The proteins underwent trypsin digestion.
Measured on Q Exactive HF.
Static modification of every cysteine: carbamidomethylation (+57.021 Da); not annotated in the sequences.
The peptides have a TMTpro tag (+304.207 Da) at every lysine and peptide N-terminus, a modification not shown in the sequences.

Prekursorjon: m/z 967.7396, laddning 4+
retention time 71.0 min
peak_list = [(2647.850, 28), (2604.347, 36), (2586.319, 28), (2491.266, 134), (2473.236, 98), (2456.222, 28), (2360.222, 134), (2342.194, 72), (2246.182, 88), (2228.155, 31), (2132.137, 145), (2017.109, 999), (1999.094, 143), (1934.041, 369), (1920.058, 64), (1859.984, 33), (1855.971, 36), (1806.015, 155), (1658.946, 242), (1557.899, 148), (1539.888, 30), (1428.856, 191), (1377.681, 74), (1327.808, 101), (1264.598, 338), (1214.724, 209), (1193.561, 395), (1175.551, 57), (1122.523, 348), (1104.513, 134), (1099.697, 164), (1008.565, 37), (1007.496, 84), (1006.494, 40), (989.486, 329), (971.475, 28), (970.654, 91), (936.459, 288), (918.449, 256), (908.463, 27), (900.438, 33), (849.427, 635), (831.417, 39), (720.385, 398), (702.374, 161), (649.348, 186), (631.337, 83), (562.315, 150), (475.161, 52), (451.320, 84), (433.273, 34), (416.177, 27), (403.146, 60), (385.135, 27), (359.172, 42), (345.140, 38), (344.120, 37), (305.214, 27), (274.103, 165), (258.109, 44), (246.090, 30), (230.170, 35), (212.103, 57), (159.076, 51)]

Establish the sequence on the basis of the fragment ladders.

Precursor (4+) at m/z 967.7396: neutral mass 3866.929 Da.

In the y series, reading runs from the C-terminus and begins at water plus a proton (19.018):
y1 451.320: +432.302 = K(+304.21)
y3 970.654: +519.334 = possibly K(+304.21) + S
y4 1099.697: +129.043 = E
y5 1214.724: +115.027 = D
y6 1327.808: +113.084 = L/I
y7 1428.856: +101.048 = T
y8 1557.899: +129.043 = E
y9 1658.946: +101.047 = T
y10 1806.015: +147.069 = F
y11 1920.058: +114.043 = N
y12 2017.109: +97.051 = P
y13 2132.137: +115.028 = D
y14 2246.182: +114.045 = N
y15 2360.222: +114.040 = N
y16 2491.266: +131.044 = M
y17 2604.347: +113.081 = L/I
Last y -> MH+ (whole peptide): 1263.59 = residues left unassigned

Here is the b series, read from the N-terminus and starting from a proton (1.007):
b? 433.273: +432.266 = possibly Q, or A + G, after taking off the terminal +304.21
b? 562.315: +129.042 = E
b? 649.348: +87.033 = S
b? 720.385: +71.037 = A
b? 849.427: +129.042 = E
b? 936.459: +87.032 = S
b? 1007.496: +71.037 = A
b? 1122.523: +115.027 = D
b? 1193.561: +71.038 = A
b? 1264.598: +71.037 = A
b? 1377.681: +113.083 = L/I

Reading, N- to C-terminus: <gap 432.266>ESAESADAALMNNDPNFTETLDE<gap 519.334>K (unresolved stretches are given as masses). I and L are not distinguished.

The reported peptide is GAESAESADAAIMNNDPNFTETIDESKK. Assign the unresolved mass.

- [TMTpro]-GA: calculated 432.266, observed 432.266
- SK[TMTpro]: calculated 519.334, observed 519.334
Total: 3866.930 Da calculated, 3866.929 Da from the precursor.

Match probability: 99%
Peak annotations: 159.076 [internal-SA] | 212.103 [internal-PN] | 246.090 [internal-MN] | 258.109 [internal-ADA] | 274.103 [internal-SAD] | 305.214 [intact tag] | 344.120 [internal-NND] | 345.140 [internal-SADA] | 359.172 [internal-IMN] | 403.146 [internal-ESAD] | 433.273 [b2] | 451.320 [y1] | 475.161 [internal-MNND] | 562.315 [b3] | 631.337 [b4-H2O] | 649.348 [b4] | 702.374 [b5-H2O] | 720.385 [b5] | 831.417 [b6-H2O] | 849.427 [b6] | 908.463 [a7] | 918.449 [b7-H2O] | 936.459 [b7] | 970.654 [y3] | 989.486 [b8-H2O] | 1007.496 [b8] | 1099.697 [y4] | 1104.513 [b9-H2O] | 1122.523 [b9] | 1175.551 [b10-H2O] | 1193.561 [b10] | 1214.724 [y5] | 1264.598 [b11] | 1327.808 [y6] | 1377.681 [b12] | 1428.856 [y7] | 1539.888 [y8-H2O] | 1557.899 [y8] | 1658.946 [y9] | 1806.015 [y10] | 1920.058 [y11] | 1999.094 [y12-H2O] | 2017.109 [y12] | 2132.137 [y13] | 2228.155 [y14-H2O] | 2246.182 [y14] | 2342.194 [y15-H2O] | 2360.222 [y15] | 2473.236 [y16-H2O] | 2491.266 [y16] | 2586.319 [y17-H2O] | 2604.347 [y17]